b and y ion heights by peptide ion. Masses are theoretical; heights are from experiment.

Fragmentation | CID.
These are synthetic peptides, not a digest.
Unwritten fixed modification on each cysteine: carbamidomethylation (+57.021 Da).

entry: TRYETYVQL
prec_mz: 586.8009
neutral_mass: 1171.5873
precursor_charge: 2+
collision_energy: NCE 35
data:
  258.1561: 0.03  # b2+
  260.1605: 0.18  # y2+
  326.1585: 0.01  # b5++
  359.2289: 0.07  # y3+
  407.6901: 0.04  # b6++
  421.2194: 0.02  # b3+
  457.2243: 0.42  # b7++
  521.2536: 1.00  # b8++
  522.2922: 0.06  # y4+
  550.2620: 0.06  # b4+
  623.3399: 0.04  # y5+
  651.3097: 0.10  # b5+
  752.3825: 0.01  # y6+
  814.3730: 0.27  # b6+
  913.4414: 0.52  # b7+
  915.4458: 0.03  # y7+
  1041.5000: 0.08  # b8+

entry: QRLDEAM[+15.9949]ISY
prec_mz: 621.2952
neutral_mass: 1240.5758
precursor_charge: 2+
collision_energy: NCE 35
data:
  182.0812: 0.05  # y1+
  269.1132: 0.35  # y2+
  285.1670: 0.02  # b2+
  357.1825: 0.01  # b6++
  382.1973: 0.08  # y3+
  398.2510: 0.03  # b3+
  430.7002: 0.18  # b7++
  487.2422: 0.29  # b8++
  513.2780: 0.12  # b4+
  529.2327: 0.06  # y4+
  530.7582: 1.00  # b9++
  557.2659: 0.01  # y9++
  600.2698: 0.07  # y5+
  642.3206: 0.08  # b5+
  713.3577: 0.09  # b6+
  729.3124: 0.02  # y6+
  844.3393: 0.03  # y7+
  860.3931: 0.34  # b7+
  957.4234: 0.06  # y8+
  973.4772: 0.57  # b8+
  1060.5092: 0.08  # b9+
  1113.5245: 0.01  # y9+

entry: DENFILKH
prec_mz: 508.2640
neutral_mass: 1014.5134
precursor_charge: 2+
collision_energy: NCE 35
data:
  156.0768: 0.58  # y1+
  245.0768: 0.36  # b2+
  255.6736: 0.01  # y4++
  284.1717: 0.20  # y2+
  329.2078: 0.03  # y5++
  359.1198: 0.36  # b3+
  386.2292: 0.93  # y6++
  397.2558: 0.36  # y3+
  430.7292: 0.01  # b7++
  450.7505: 1.00  # y7++
  510.3398: 0.01  # y4+
  619.2722: 0.36  # b5+
  657.4083: 0.35  # y5+
  732.3563: 0.27  # b6+
  771.4512: 0.45  # y6+
  860.4512: 0.04  # b7+
  900.4938: 0.01  # y7+

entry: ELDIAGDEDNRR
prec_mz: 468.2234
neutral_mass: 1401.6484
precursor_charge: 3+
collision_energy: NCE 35
data:
  166.1137: 0.01  # y2++
  175.1190: 0.03  # y1+
  223.1351: 0.11  # y3++
  243.1339: 0.01  # b2+
  280.6486: 0.04  # y4++
  331.2201: 0.01  # y2+
  345.1699: 0.23  # y5++
  358.1609: 0.01  # b3+
  402.6834: 0.05  # y6++
  431.1941: 1.00  # y7++
  445.2630: 0.07  # y3+
  471.2449: 0.01  # b4+
  523.2547: 0.12  # y9++
  542.2820: 0.01  # b5+
  560.2899: 0.01  # y4+
  580.7682: 0.24  # y10++
  599.3035: 0.01  # b6+
  614.7756: 0.01  # b11++
  637.3102: 0.01  # y11++
  689.3325: 0.01  # y5+
  714.3304: 0.01  # b7+
  804.3595: 0.01  # y6+
  861.3809: 0.01  # y7+
  958.4000: 0.01  # b9+
  1072.4429: 0.01  # b10+

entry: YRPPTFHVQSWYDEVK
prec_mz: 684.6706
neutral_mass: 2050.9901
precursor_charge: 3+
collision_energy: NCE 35
data:
  209.1159: 0.01  # b3++
  245.6290: 0.01  # y4++
  246.1812: 0.11  # y2+
  308.1661: 0.01  # b5++
  320.1717: 0.10  # b2+
  327.1607: 0.01  # y5++
  375.2238: 0.06  # y3+
  417.2245: 0.01  # b3+
  420.2003: 0.01  # y6++
  450.2298: 0.57  # b7++
  463.7163: 0.01  # y7++
  490.2508: 0.04  # y4+
  499.7640: 0.22  # b8++
  514.2772: 0.01  # b4+
  563.7933: 0.27  # b9++
  577.2798: 0.03  # y9++
  607.3093: 0.09  # b10++
  615.3250: 0.04  # b5+
  645.8093: 0.10  # y10++
  653.3141: 0.09  # y5+
  700.3489: 0.06  # b11++
  719.3435: 0.03  # y11++
  762.3933: 0.20  # b6+
  781.8806: 0.12  # b12++
  818.3937: 0.01  # y13++
  839.3934: 0.56  # y6+
  839.3940: 0.56  # b13++
  866.9201: 0.54  # y14++
  899.4523: 0.18  # b7+
  903.9153: 1.00  # b14++
  926.4254: 0.29  # y7+
  944.9706: 0.04  # y15++
  953.4496: 0.24  # b15++
  998.5207: 0.07  # b8+
  1054.4840: 0.23  # y8+
  1126.5792: 0.02  # b9+
  1153.5524: 0.13  # y9+
  1213.6113: 0.01  # b10+
  1290.6113: 0.01  # y10+
  1399.6906: 0.01  # b11+
  1437.6797: 0.01  # y11+

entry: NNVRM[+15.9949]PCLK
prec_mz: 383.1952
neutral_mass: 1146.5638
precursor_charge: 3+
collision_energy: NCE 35
data:
  147.1128: 0.01  # y1+
  229.0931: 0.23  # b2+
  242.6350: 0.03  # b4++
  259.1438: 0.04  # y4++
  260.1969: 0.02  # y2+
  316.1527: 0.14  # b5++
  328.1616: 0.13  # b3+
  410.7120: 0.67  # y6++
  420.2275: 0.02  # y3+
  444.6944: 0.02  # b7++
  460.2462: 1.00  # y7++
  484.2627: 0.01  # b4+
  501.2364: 0.02  # b8++
  517.2677: 0.74  # y8++
  517.2803: 0.74  # y4+
  631.2980: 0.01  # b5+
  664.3157: 0.02  # y5+

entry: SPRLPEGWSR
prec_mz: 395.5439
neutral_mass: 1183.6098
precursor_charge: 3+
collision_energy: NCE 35
data:
  171.1002: 0.01  # b3++
  175.1190: 0.03  # y1+
  185.0921: 0.05  # b2+
  224.6188: 0.06  # y3++
  227.6423: 0.08  # b4++
  253.1295: 0.17  # y4++
  262.1510: 0.48  # y2+
  276.1686: 0.27  # b5++
  317.6508: 0.03  # y5++
  340.6899: 0.95  # b6++
  341.1932: 0.95  # b3+
  366.1772: 0.16  # y6++
  369.2007: 0.26  # b7++
  422.7192: 0.03  # y7++
  448.2303: 0.36  # y3+
  454.2773: 0.42  # b4+
  462.2403: 0.15  # b8++
  500.7698: 0.16  # y8++
  505.2518: 1.00  # y4+
  551.3300: 0.01  # b5+
  634.2944: 0.13  # y5+
  680.3726: 0.17  # b6+
  731.3471: 0.02  # y6+
  737.3940: 0.05  # b7+
  923.4734: 0.01  # b8+

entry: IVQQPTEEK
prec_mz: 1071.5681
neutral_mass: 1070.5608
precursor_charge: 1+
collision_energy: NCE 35
data:
  341.2183: 0.02  # b3+
  405.1980: 0.02  # y3+
  469.2769: 0.04  # b4+
  506.2457: 0.03  # y4+
  566.3297: 0.03  # b5+
  603.2985: 1.00  # y5+
  667.3774: 0.02  # b6+
  731.3570: 0.02  # y6+
  796.4199: 0.09  # b7+
  859.4156: 0.11  # y7+
  925.4625: 0.12  # b8+
  958.4840: 0.04  # y8+